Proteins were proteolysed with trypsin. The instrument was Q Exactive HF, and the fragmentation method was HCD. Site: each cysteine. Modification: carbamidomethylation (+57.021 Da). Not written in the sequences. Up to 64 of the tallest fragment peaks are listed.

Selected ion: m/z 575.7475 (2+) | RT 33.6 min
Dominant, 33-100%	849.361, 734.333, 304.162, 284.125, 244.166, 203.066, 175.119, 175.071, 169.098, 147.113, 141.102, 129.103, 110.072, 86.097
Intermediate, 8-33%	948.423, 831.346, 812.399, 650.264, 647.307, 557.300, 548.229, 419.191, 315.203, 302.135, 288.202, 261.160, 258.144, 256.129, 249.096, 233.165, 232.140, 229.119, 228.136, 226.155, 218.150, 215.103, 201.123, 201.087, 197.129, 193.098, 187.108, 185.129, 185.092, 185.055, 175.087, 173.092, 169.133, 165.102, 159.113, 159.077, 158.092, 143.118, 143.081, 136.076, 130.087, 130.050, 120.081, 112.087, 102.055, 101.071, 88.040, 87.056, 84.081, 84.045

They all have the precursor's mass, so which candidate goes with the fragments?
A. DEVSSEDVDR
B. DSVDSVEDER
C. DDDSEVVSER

Result: B, DSVDSVEDER.

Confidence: 0.99
Peaks accounted for:
y1	175.119
y7	849.361
y2	304.162
y6	734.333
b3-H2O	284.125
b2	203.066
a2	175.071
y4	548.229
imm. E	102.055
imm. E-H2O	84.045
y5	647.307
b2-H2O	185.055
b3	302.135
y8	948.423
a1	88.040
y3	419.191
y1-NH3	158.092
y7-H2O	831.346
imm. R-NH3	112.087